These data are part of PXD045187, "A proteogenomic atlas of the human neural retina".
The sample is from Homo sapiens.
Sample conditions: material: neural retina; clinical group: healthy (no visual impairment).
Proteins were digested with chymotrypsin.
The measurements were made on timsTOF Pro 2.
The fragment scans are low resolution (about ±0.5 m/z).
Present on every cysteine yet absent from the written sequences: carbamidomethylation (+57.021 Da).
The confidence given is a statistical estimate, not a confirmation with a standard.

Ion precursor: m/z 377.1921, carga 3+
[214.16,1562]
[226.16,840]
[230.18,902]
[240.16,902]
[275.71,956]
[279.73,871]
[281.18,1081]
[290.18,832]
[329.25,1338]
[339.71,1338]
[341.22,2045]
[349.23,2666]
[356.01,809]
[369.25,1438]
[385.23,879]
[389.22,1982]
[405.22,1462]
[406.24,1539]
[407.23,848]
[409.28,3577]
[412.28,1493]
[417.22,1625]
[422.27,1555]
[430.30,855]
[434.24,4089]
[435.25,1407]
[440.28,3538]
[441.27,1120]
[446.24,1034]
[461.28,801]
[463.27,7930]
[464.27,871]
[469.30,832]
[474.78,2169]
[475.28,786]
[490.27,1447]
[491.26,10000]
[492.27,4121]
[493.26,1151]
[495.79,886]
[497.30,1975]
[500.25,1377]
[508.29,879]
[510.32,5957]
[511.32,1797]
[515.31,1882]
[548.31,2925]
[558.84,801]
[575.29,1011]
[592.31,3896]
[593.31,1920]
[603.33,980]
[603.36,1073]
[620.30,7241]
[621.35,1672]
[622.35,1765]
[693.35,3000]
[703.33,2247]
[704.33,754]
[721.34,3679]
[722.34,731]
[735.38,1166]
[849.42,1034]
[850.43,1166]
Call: GRYGGETKVY, very strong
PTMs: none
Calculated monoisotopic mass: 1128.5564 Da
Error: -1.7 ppm
Share of listed intensity explained: 44%
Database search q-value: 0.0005
Protein match: Serine/arginine-rich splicing factor 7 (SRSF7, Q16629)
Position in protein: 5-14
Species: Homo sapiens
Observed mass: 1128.554 Da
Order not shown by the fragments: G1-R2, Y3-G4
Fragment matches: y2 +VY at 281.18, y3 +K at 409.28, y4 +T at 510.32, b2 +GR at 214.16, b4 +YG at 434.24, b5 +G at 491.26, b6 +E at 620.30, b7 +T at 721.34, b8 +K at 849.42, b9 2+ +V at 474.78, b4-NH3 at 417.22, b7-H2O at 703.33, a4 at 406.24, b4 isotope at 435.25, b5 isotope at 492.27, y4 isotope at 511.32, b6 isotope at 621.35, b7 isotope at 722.34